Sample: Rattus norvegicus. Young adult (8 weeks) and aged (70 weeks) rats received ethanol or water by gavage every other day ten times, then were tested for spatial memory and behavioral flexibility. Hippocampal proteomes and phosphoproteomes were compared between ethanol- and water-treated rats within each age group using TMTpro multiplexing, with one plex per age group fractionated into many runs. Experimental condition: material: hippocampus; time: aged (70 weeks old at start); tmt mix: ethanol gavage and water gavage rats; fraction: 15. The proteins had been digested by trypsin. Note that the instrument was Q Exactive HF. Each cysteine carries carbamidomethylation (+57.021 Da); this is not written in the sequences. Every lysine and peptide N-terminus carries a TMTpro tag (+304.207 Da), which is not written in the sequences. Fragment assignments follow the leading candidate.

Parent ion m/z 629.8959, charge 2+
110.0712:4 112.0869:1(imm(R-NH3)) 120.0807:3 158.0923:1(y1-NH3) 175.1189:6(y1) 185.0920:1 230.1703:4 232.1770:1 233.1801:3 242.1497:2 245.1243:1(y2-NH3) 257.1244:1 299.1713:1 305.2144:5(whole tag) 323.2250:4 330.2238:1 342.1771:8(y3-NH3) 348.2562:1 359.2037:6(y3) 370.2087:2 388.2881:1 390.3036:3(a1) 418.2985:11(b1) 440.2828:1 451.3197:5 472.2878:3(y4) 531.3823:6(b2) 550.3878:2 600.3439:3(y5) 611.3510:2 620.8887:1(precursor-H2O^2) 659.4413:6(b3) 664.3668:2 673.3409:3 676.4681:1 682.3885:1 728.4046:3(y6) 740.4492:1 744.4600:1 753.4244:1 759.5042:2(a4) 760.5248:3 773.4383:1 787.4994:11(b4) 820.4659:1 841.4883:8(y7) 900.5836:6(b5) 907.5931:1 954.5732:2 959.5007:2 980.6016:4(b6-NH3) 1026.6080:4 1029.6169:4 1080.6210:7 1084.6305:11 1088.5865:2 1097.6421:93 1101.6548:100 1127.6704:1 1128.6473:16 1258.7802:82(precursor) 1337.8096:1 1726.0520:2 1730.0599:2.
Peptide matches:
#1 LLQQLPSR (confidence 99%)
Elemental formula: C50[13C]7H100N14[15N]2O15 | Bond coverage: 6 of 7 | Source protein: Leucine-rich repeat LGI family, member 4 (Lgi4, F7FDT1) | Protein's organism: Rattus norvegicus | Precursor neutral mass: 1257.777 Da | Stretches of unproven order: P6-S7